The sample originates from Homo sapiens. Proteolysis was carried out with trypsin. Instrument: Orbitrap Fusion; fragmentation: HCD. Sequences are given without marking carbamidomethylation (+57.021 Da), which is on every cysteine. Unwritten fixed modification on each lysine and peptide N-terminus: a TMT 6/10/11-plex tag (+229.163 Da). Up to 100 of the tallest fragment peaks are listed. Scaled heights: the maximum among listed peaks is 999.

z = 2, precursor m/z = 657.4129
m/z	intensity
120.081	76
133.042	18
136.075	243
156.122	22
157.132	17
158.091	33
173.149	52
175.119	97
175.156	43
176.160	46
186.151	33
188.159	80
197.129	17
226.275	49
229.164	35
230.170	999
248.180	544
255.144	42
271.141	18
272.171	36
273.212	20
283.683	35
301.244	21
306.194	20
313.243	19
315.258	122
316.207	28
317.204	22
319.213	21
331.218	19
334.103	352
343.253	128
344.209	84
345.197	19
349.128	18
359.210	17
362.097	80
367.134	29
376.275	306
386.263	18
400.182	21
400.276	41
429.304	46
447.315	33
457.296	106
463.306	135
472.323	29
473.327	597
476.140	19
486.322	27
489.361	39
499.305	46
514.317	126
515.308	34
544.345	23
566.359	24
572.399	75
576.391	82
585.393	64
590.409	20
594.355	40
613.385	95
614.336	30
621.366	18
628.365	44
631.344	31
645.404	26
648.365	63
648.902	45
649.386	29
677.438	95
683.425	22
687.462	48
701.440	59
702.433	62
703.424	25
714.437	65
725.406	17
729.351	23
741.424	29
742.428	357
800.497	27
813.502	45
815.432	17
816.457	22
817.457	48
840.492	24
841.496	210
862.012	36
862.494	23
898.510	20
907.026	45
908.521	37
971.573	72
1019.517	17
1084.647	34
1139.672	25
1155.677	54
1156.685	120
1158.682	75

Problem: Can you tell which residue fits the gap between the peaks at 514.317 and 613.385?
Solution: Observed difference: 99.068. Matching residue: valine (V). Residue mass: 99.068.

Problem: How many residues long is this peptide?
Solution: A total of 8 residues.

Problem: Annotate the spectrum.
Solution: tag ion (230.170), int. GNV (271.141), a1 (315.258), b1 (343.253), y1 (376.275), int. GNVE (400.182), b2 (400.276), y2 (473.327), a3 (486.322), b3 (514.317), y3 (572.399), a4 (585.393), b4 (613.385), p-17^2 (648.902), y4-18 (683.425), y4 (701.440), a5 (714.437), b5-17 (725.406), b5 (742.428), a6 (813.502), b6 (841.496), y7 (971.573)

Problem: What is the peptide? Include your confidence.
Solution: IGNVEVPK (99%)

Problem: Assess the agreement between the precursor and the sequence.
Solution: By calculation the m/z is 657.4133, which means an error of -0.6 ppm.

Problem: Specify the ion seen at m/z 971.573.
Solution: The peak at m/z 971.573 belongs to y7, i.e. the last 7 residues (GNVEVPK), charge 1+.